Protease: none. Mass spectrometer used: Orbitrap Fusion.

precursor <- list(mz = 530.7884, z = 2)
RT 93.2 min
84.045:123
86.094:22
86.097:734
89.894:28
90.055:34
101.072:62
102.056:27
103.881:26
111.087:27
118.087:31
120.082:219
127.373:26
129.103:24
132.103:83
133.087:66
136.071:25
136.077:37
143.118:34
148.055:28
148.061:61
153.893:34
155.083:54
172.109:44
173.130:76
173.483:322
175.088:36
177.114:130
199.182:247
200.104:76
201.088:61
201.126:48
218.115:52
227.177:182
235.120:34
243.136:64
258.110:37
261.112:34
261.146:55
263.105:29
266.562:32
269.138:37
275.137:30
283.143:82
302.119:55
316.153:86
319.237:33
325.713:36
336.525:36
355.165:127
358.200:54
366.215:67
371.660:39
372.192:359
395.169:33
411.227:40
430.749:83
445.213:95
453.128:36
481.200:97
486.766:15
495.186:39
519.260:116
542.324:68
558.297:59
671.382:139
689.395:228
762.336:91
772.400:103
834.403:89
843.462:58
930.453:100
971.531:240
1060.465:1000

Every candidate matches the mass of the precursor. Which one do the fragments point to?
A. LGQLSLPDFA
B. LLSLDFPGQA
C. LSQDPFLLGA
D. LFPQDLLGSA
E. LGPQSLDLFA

Choose B, LLSLDFPGQA. Matched b and y ions per candidate: 2 for A, 11 for B, 3 for C, 2 for D and 2 for E.

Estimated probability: 99%
Ions assigned: 90.055 = y1 | 218.115 = y2 | 275.137 = y3 | 372.192 = y4 | 519.260 = y5 | 834.403 = y8 | 227.177 = b2 | 542.324 = b5 | 689.395 = b6 | 843.462 = b8 | 971.531 = b9 | 200.104 = y2-18 | 201.088 = y2-17 | 258.110 = y3-17 | 355.165 = y4-17 | 930.453 = y9-17 | 671.382 = b6-18 | 199.182 = a2 | 155.083 = int. PG | 173.130 = int. LS-28 | 201.126 = int. LS | 263.105 = int. DF | 283.143 = int. PGQ | 316.153 = int. SLD | 84.045 = Q-17 immonium | 86.097 = L/I immonium | 101.072 = Q immonium | 120.082 = F immonium